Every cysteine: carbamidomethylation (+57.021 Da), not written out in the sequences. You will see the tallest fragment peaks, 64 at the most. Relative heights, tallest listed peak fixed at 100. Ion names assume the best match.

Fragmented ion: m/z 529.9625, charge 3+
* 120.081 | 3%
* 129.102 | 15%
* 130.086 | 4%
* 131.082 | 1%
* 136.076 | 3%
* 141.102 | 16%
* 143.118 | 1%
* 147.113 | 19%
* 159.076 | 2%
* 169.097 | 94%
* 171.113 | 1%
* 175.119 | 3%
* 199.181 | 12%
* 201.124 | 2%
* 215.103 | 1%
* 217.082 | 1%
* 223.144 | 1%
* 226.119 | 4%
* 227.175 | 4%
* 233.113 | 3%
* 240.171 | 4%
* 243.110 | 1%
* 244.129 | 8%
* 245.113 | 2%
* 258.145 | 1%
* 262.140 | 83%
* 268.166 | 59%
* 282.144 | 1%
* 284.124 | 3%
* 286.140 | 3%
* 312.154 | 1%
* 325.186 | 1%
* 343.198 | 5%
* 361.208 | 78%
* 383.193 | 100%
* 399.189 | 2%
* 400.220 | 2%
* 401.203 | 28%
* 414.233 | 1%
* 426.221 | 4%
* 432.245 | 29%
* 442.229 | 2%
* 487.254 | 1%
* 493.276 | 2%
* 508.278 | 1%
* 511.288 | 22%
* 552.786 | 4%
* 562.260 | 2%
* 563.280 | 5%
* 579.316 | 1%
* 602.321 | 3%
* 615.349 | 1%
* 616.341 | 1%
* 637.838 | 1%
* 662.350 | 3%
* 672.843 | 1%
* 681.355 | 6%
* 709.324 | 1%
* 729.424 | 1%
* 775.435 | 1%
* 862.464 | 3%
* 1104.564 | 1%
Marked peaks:
* 175.119 = y1
* 199.181 = a2
* 227.175 = b2
* 282.144 = y5 2+
* 426.221 = y4
* 487.254 = y9-NH3 2+
* 552.786 = y10 2+
* 563.280 = y5
* 602.321 = y11 2+
* 637.838 = y12 2+
* 662.350 = y6
* 672.843 = y13-NH3 2+
* 681.355 = y13 2+
* 775.435 = y7
* 862.464 = y8
* 1104.564 = y10
Peptide: LLSAVNQSLVHGGHR
Match probability: 0.90
Also possible: none
Modified residues: none | Formula: C68H114N24O20 | Precursor mass error: +1.0 ppm | Matched intensity: 8% | Bonds covered: 10 of 14 | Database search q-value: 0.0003 | Protein: Molybdopterin synthase sulfur carrier subunit (moaD, A0A6L9JL61) | Protein positions: 51-65 | Taxon: Photorhabdus laumondii | Precursor neutral mass: 1586.866 Da | Order taken from the database: N6-Q7, G12-H14

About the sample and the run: The sample analysed here came from Photorhabdus laumondii. Digestion: trypsin. Which instrument? Q Exactive.